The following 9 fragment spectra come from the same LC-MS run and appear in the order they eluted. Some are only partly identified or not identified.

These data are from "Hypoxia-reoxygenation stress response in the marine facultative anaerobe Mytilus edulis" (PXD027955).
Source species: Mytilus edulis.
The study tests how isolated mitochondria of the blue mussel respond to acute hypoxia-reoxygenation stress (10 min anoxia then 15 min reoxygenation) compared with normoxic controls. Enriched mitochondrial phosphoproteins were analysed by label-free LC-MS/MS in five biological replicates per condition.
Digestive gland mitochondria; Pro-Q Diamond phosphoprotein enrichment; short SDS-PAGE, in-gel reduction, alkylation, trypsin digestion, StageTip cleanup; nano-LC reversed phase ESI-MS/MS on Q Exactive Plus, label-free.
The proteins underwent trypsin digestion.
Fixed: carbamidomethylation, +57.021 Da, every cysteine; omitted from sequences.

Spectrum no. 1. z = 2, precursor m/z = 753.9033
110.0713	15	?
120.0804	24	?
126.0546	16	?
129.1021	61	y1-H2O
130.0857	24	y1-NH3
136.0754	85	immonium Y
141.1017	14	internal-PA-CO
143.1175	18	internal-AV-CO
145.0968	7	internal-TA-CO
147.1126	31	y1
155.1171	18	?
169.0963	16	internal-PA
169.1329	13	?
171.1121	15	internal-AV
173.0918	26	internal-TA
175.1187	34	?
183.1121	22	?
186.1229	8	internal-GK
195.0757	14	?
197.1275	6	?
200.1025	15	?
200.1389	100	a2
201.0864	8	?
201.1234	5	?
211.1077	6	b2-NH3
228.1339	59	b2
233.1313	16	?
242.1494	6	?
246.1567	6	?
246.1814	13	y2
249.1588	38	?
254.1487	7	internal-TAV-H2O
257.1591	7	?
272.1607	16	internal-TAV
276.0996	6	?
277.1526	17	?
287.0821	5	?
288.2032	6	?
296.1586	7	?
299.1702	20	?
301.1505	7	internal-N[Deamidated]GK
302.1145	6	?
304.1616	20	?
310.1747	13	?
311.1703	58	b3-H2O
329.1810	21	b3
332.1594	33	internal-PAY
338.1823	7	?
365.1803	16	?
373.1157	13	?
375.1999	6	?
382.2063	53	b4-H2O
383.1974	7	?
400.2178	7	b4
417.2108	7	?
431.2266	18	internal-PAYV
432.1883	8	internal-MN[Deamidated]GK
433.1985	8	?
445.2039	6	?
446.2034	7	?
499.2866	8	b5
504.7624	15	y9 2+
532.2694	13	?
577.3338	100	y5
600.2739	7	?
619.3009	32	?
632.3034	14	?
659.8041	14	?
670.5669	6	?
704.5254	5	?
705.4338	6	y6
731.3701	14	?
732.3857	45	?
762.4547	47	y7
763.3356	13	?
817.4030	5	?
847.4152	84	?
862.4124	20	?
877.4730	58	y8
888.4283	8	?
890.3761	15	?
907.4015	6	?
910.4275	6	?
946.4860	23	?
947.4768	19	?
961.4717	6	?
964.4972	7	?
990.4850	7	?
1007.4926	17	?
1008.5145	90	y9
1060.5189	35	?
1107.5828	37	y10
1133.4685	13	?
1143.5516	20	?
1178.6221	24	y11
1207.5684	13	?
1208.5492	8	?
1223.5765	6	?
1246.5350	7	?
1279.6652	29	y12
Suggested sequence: NLTAVMN[Deamidated]GKPAYVK
Estimated probability: 99%
Mods: deamidation on N7 | Protein: SQOR (MEDL_41489, A0A8S3T3V0) | Position in protein: 362-375

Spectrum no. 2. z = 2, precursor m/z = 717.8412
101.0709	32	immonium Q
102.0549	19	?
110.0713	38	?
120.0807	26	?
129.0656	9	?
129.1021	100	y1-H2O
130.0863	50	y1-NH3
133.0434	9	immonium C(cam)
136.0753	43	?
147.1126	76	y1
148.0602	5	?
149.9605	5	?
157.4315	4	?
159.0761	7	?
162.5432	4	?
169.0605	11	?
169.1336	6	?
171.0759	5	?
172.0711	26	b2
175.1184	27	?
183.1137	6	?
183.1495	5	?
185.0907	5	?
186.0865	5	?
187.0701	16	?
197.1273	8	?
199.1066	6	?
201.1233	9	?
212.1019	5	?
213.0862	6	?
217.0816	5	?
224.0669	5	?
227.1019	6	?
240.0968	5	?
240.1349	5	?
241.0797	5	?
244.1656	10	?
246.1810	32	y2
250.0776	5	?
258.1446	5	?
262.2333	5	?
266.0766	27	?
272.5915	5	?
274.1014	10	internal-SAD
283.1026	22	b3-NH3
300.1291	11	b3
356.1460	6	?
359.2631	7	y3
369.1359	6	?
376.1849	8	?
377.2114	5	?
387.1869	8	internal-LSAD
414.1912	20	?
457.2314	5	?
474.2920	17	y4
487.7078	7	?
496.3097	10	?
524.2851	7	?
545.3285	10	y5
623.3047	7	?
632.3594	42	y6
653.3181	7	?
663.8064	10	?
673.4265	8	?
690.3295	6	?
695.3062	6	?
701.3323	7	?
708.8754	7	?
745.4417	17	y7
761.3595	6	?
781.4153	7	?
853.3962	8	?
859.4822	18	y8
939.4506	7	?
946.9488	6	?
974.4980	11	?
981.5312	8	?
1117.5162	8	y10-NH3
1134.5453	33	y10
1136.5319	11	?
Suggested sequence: NGQCDNLSADLVK picked at isotope +1
Estimated probability: 99%
Mods: only the fixed ones

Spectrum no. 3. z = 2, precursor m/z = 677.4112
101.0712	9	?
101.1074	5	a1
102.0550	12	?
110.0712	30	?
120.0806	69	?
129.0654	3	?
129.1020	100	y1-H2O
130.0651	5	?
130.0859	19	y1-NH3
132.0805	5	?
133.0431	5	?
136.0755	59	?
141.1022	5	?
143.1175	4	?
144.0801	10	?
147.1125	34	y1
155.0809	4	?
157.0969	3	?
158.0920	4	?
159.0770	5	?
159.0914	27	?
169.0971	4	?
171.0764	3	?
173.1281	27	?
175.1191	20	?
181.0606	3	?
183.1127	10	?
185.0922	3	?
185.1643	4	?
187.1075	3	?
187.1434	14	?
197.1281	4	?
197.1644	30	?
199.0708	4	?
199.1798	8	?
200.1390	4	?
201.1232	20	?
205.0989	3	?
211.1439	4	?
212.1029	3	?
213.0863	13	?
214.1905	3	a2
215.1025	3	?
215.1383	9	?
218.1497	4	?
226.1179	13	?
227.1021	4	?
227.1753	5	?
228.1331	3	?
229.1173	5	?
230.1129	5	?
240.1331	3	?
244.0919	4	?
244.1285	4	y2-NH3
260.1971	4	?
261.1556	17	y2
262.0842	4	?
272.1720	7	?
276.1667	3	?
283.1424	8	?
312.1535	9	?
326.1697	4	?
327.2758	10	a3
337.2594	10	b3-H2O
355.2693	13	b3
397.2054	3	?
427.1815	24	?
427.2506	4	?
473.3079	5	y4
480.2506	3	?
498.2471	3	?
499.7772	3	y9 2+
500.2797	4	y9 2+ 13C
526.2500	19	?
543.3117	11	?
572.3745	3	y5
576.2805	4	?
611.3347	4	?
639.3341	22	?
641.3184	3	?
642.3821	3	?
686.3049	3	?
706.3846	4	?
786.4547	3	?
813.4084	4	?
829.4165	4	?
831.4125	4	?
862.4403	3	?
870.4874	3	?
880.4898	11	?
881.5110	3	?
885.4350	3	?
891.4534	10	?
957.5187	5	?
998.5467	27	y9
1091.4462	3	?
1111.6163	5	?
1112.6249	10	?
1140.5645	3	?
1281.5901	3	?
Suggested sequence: KILPDVDVLVNK picked at isotope +1
Estimated probability: 99%
Mods: none | Protein: prostaglandin-endoperoxide synthase (MEDL_6265, A0A8S3Q8R8) | Position in protein: 182-193

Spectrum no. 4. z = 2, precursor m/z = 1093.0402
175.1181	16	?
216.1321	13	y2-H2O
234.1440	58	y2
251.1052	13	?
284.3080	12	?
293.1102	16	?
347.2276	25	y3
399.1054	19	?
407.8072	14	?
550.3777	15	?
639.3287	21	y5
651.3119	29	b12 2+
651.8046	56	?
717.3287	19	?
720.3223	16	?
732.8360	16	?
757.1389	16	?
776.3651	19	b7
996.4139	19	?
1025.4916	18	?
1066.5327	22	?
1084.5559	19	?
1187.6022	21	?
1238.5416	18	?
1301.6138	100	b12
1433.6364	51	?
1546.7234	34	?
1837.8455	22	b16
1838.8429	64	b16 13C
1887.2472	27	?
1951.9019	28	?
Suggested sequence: FETGNARPAEIDMLYELSK picked at isotope +1
Estimated probability: 90%
Mods: none | Protein: NADH dehydrogenase [ubiquinone] flavoprotein 1, mitochondrial (MEDL_44865, A0A8S3TEM8) | Position in protein: 163-181

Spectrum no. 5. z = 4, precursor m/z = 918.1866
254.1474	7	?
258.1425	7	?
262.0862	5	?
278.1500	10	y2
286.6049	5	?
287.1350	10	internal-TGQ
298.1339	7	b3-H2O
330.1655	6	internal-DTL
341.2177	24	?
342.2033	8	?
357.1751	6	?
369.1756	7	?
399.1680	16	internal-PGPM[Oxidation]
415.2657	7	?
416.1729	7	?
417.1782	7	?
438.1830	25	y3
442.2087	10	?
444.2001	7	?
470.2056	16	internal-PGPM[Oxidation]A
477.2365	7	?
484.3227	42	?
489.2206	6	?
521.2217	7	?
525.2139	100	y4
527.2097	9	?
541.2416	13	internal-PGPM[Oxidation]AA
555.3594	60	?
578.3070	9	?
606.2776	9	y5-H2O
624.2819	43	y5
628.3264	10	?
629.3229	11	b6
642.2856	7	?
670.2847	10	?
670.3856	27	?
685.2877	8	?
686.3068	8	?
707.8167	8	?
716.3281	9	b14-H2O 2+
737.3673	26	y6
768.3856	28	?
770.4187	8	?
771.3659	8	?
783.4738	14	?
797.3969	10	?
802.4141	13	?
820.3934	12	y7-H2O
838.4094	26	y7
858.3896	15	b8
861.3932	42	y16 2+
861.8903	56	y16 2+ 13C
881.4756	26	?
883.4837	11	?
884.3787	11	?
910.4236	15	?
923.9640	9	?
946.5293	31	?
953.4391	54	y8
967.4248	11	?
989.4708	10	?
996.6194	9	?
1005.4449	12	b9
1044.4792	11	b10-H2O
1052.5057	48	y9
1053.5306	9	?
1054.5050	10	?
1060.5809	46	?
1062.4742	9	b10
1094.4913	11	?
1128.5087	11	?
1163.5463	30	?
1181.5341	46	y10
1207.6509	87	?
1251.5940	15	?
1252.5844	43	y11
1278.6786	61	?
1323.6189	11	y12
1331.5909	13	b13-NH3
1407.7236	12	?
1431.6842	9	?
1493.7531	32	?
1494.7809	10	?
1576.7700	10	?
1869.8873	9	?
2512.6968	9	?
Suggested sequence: LSDKGQNDFGTGQTLVNATPGPM[Oxidation]AAEVDTLVSCMK picked at isotope +1
Estimated probability: 75%
Competing matches: LSDKGQNDFGTGQTLVNATP[Oxidation]GPMAAEVDTLVSCMK picked at isotope +1 10%; LSDKGQNDFGTGQTLVN[Deamidated]ATPGPM[Oxidation]AAEVDTLVSCMK 5%

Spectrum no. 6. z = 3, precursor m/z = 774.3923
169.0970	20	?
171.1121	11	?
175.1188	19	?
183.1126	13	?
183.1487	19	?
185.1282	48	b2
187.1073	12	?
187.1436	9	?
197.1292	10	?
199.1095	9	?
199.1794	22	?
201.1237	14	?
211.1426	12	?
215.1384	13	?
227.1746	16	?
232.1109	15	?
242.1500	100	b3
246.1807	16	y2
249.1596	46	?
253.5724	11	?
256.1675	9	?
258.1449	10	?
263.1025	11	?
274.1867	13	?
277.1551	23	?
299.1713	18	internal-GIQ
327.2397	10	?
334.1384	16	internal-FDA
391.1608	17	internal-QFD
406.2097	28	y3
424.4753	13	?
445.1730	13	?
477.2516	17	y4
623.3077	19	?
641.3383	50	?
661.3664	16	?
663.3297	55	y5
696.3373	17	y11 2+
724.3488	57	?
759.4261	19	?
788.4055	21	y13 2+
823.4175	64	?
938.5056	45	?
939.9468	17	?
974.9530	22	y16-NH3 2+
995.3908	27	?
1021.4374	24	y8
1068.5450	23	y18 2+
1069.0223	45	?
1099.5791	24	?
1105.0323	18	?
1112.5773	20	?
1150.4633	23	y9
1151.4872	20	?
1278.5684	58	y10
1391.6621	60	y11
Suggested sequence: IAGIQFDAILKENEDWACVK picked at isotope +1
Estimated probability: 85%
Competing matches: IAGIQ[Deamidated]FDAILKENEDWACVK 15%
The 1 Da shift has two readings: isotope or deamidation.
Mods: only the fixed ones | Protein: Uncharacterized protein (MEDL_22469, A0A8S3RTR0) | Position in protein: 106-125

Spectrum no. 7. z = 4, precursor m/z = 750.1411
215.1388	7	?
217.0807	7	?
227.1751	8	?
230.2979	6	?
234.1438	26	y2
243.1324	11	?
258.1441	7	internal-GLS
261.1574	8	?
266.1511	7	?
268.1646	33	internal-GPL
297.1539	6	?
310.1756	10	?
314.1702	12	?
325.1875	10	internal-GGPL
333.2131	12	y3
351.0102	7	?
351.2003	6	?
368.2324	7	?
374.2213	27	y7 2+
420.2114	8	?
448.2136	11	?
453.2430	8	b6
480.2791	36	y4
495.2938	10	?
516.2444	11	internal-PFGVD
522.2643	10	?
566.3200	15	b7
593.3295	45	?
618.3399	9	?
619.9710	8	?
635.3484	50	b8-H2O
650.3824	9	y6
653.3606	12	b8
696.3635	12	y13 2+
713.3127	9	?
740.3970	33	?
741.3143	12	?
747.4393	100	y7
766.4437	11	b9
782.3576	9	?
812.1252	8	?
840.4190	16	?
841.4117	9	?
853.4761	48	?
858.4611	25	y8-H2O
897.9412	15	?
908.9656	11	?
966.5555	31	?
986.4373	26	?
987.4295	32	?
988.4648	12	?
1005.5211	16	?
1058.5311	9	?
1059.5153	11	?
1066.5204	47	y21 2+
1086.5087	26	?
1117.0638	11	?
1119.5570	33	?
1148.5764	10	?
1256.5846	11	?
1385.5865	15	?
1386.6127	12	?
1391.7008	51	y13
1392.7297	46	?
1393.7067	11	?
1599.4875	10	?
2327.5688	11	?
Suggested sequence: AGGPLGLSIVGGSDLSSHPFGVDEPGIFVSK picked at isotope +1
Estimated probability: 90%
Mods: none | Protein: SCRIB (MEDL_5101, A0A8S3Q6B9) | Position in protein: 1030-1060

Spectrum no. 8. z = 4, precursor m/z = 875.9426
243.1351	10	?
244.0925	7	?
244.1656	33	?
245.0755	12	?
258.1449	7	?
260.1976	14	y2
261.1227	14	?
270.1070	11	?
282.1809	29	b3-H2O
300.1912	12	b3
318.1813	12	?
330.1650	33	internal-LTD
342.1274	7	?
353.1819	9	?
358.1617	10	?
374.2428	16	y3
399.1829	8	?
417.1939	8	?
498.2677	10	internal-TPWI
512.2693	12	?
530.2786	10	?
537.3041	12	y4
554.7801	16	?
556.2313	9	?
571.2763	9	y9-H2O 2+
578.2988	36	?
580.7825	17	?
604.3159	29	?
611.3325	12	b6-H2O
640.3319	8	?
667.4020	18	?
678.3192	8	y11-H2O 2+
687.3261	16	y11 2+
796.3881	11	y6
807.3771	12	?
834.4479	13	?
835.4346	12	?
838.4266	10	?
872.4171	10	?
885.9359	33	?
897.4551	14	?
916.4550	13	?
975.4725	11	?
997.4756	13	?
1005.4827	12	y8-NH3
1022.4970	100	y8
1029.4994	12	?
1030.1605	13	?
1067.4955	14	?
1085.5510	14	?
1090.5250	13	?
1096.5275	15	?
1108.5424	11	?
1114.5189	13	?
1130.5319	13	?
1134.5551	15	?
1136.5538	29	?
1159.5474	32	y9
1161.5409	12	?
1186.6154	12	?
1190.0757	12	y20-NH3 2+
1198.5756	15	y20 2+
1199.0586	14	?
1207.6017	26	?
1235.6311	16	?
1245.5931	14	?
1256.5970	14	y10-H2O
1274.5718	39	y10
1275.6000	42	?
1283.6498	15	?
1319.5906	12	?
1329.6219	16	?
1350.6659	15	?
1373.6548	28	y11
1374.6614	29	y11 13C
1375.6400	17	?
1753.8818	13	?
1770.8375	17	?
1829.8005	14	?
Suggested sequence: VLSLTDLVFNHTATDTPWIVDHPECVYNLK picked at isotope +3
Estimated probability: 65%
Competing matches: VLSLTDLVFN[Deamidated]HTATDTPWIVDHPECVYNLK picked at isotope +2 20%
The 1 Da shift has two readings: isotope or deamidation.
Protein: Glycogen debranching enzyme (MEDL_17032, A0A8S3R488) | Position in protein: 145-174

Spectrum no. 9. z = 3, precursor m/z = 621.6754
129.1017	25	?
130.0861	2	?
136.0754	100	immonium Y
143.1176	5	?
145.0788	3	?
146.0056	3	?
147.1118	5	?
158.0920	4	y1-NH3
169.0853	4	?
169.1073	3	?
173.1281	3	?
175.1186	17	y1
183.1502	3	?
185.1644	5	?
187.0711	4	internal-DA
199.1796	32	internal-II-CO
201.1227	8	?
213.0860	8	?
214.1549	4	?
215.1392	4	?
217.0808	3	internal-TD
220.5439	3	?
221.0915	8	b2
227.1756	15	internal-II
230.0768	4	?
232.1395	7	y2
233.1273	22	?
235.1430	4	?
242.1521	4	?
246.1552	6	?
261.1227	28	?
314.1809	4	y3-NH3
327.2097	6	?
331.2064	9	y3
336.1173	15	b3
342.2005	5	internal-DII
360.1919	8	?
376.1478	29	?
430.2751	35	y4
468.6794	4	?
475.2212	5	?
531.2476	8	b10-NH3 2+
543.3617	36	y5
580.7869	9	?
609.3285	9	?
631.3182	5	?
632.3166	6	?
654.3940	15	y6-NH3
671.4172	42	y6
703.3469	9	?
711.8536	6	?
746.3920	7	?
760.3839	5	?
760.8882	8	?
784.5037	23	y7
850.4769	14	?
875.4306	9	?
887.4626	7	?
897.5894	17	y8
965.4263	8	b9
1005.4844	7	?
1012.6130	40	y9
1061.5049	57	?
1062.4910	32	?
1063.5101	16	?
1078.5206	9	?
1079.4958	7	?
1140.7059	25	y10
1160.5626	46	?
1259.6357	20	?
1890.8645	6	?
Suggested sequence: YGDATDVKDIIQLVVGR picked at isotope +1
Estimated probability: 99%
Mods: none | Protein: non-specific protein-tyrosine kinase (MEDL_32141, A0A8S3SKQ3) | Position in protein: 138-154